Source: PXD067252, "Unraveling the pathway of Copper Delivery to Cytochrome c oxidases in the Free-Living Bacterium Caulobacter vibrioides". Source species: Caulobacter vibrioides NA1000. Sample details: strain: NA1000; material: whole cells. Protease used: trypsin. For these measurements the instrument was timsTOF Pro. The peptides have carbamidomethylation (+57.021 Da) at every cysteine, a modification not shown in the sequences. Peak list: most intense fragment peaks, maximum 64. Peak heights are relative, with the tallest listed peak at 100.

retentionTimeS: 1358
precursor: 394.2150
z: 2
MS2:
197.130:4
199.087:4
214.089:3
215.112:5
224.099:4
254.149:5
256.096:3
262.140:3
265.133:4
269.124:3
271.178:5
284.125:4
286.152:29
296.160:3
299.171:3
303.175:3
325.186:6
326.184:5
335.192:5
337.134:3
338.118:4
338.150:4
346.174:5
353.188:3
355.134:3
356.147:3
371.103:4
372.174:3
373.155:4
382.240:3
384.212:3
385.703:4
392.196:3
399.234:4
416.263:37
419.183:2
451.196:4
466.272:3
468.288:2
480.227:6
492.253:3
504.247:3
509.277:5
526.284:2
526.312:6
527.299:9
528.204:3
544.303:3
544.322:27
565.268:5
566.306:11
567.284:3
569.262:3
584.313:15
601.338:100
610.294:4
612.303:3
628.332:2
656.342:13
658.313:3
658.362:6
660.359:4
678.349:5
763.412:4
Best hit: WGQLAGR
Confidence: 0.98
PTMs: none
Error: +2.3 ppm
Bonds covered: 4 of 6
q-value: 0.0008
From protein: N-acyl-D-glucosamine 2-epimerase (CCNA_03732, A0A0H3CCZ1)
Location: 254-260
Species: Caulobacter vibrioides
Assigned peaks: 215.112 y2-NH3+; 286.152 y3-NH3+; 299.171 int. GQL; 303.175 y3+; 355.134 b3-NH3+; 385.703 parent-NH3++; 399.234 y4-NH3+; 416.263 y4+; 527.299 y5-NH3+; 544.322 y5+; 584.313 y6-NH3+; 601.338 y6+